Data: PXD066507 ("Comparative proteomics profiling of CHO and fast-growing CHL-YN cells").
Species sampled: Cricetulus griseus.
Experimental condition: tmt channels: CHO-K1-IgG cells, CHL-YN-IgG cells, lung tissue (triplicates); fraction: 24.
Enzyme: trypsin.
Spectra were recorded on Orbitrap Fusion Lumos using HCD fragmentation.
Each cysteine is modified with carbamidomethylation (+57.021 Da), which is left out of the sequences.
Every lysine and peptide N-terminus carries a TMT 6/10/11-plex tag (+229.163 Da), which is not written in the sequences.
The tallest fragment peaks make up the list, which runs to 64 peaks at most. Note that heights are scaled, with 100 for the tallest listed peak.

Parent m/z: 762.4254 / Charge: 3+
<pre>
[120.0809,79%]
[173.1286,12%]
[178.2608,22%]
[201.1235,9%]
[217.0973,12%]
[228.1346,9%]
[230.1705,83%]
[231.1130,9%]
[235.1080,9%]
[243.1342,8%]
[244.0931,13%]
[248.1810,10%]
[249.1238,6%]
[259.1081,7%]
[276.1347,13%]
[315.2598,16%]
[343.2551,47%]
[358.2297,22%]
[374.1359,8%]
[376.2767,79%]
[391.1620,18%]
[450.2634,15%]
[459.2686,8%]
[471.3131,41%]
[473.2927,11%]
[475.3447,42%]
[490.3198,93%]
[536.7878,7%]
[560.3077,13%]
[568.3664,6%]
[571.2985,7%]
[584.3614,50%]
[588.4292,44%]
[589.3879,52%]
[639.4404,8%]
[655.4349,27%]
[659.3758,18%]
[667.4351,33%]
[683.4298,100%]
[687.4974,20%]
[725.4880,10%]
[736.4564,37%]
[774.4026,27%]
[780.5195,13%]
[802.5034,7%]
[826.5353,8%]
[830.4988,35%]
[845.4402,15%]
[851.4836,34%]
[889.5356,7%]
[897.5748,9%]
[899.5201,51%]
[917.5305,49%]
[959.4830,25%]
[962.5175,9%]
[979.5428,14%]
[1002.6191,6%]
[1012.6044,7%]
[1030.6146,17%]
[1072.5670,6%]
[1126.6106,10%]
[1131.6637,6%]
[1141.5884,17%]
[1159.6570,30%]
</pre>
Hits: {"LPSGVFSLEFQDFVNK": "confident"}
Modifications: only the fixed ones
Chemical formula: C102[13C]8H167N21[15N]2O29
Precursor error: +1.5 ppm
Explained intensity: 68%
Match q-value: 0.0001
Observed mass: 2284.254 Da
Order taken from the database: P2-G4
Fragment matches:
683.4298 b5
490.3198 y2
230.1705 tag ion
120.0809 immonium F
376.2767 y1
589.3879 y3
899.5201 b7-H2O
584.3614 b4
917.5305 b7
343.2551 b1
736.4564 y4
830.4988 b6
851.4836 y5
1159.6570 b9
655.4349 a5
391.1620 internal FQD
1030.6146 b8
315.2598 a1
979.5428 y6
244.0931 internal QD
276.1347 internal FQ
217.0973 internal FS-H2O
173.1286 internal SL-CO
473.2927 y2-NH3
1126.6106 y7
201.1235 internal SL
962.5175 y6-NH3
235.1080 internal FS
243.1342 internal LE
1012.6044 b8-H2O
889.5356 a7
802.5034 a6
1002.6191 a8
1131.6637 a9
Probable co-eluting peptide: GCIVDANLSVLNLVIVK, 3+, precursor 762.46. Ions: y2 475.3447, b3 560.3077, y3 588.4292, b4 659.3758, y4 687.4974, b5 774.4026, b6 845.4402, b7 959.4830, b8 1072.5670